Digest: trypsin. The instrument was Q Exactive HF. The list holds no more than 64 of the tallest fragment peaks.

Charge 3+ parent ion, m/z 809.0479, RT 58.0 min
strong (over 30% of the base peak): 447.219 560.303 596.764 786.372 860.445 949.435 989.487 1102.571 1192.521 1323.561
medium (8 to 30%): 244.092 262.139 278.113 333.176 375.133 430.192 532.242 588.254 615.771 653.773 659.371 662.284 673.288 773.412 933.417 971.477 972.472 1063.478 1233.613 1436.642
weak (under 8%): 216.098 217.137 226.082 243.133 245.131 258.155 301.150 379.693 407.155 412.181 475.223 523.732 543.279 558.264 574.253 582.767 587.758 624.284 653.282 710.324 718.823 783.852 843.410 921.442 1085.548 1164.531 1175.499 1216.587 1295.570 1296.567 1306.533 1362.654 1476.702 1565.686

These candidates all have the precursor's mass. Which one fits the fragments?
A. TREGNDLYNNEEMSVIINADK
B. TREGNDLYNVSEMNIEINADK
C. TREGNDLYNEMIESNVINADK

Answer: C
b and y ions matched in the spectrum: 15 for A, 15 for B and 28 for C.

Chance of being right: 99%
Peaks accounted for: {"216.098": "int. NE-CO", "217.137": "int. MI-CO", "226.082": "int. NE-H2O", "243.133": "int. IE", "244.092": "int. NE", "245.131": "int. MI", "258.155": "b2", "262.139": "y2", "278.113": "int. YN", "301.150": "int. SNV", "333.176": "y3", "375.133": "int. NEM", "407.155": "int. YNE", "430.192": "y4-NH3", "447.219": "y4", "475.223": "b8^2", "523.732": "b9-NH3^2", "532.242": "b9^2", "543.279": "y5-NH3", "558.264": "b5", "560.303": "y5", "587.758": "b10-H2O^2", "588.254": "b10-NH3^2", "596.764": "b10^2", "653.282": "b11-H2O^2", "653.773": "b11-NH3^2", "659.371": "y6", "662.284": "b11^2", "673.288": "b6", "718.823": "b12^2", "773.412": "y7", "786.372": "b7", "860.445": "y8", "921.442": "a8", "933.417": "b16^2", "949.435": "b8", "971.477": "y9-H2O", "989.487": "y9", "1063.478": "b9", "1085.548": "y10-NH3", "1102.571": "y10", "1164.531": "a10", "1175.499": "b10-NH3", "1192.521": "b10", "1216.587": "y11-NH3", "1233.613": "y11", "1295.570": "a11", "1296.567": "a11 isotope", "1306.533": "b11-NH3", "1323.561": "b11", "1362.654": "y12", "1436.642": "b12", "1476.702": "y13", "1565.686": "b13"}